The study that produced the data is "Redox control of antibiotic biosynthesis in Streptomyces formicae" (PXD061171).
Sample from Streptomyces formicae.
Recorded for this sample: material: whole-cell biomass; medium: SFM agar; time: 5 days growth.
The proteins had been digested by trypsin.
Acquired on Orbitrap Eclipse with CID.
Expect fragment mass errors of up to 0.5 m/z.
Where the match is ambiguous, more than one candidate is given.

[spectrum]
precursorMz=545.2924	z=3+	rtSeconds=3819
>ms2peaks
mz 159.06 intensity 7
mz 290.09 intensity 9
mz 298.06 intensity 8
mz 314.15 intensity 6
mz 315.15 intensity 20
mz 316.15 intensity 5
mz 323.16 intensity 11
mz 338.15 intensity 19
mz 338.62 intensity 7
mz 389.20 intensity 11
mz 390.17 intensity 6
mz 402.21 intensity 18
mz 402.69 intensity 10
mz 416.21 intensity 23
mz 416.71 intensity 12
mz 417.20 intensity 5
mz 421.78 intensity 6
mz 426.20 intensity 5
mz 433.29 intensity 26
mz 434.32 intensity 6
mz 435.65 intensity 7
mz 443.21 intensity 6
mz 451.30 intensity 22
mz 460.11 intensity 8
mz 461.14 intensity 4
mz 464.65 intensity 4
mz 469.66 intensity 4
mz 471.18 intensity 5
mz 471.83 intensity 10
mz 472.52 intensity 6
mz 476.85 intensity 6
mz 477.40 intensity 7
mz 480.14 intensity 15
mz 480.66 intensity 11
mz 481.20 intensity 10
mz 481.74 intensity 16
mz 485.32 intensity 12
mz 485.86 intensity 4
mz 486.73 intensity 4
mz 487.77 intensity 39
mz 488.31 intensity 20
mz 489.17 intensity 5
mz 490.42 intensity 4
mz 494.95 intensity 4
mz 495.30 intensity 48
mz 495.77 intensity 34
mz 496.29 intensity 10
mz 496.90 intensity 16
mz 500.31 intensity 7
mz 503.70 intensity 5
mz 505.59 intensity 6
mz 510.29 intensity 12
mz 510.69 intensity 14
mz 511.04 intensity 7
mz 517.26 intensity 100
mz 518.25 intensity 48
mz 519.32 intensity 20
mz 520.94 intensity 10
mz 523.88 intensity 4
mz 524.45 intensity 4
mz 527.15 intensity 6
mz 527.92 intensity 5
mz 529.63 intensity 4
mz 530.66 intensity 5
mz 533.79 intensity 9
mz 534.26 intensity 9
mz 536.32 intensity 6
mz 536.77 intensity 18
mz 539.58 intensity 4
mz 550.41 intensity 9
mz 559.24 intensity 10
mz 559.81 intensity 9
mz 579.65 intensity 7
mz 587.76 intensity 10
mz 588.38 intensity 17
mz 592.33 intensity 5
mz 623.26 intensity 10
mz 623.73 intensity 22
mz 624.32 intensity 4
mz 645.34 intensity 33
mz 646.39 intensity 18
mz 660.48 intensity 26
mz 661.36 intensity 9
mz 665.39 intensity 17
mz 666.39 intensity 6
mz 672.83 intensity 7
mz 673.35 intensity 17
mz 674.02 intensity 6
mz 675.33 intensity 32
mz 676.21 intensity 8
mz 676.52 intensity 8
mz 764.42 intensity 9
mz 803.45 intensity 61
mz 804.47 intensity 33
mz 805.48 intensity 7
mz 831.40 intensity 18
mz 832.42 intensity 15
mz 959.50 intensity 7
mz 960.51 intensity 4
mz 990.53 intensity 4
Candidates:
1. [+304.2071]-QLEQWQGAVDR (confidence 99%)
Elemental formula: C65[13C]7H113N19[15N]2O22; Error: +0.6 ppm; Cleavages seen: 8 of 10; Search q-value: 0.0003; Order not shown by the fragments: L2-E3, D10-R11
Peak assignments:
ion	m/z
y5	517.26
b4	803.45
b5^2	495.30
b4+i	804.47
y6	645.34
b3	675.33
b1	433.29
y7^2	416.21
y7	831.40
b9^2	673.35
y8^2	480.14
y3	389.20
y6^2	323.16
b6^2	559.24
b7^2	587.76
b8^2	623.26
y2	290.09
b6-H2O^2	550.41
b3+i	676.21
y8	959.50
imm. W	159.06
y4-NH3	443.21
b1+i	434.32
y8+i	960.51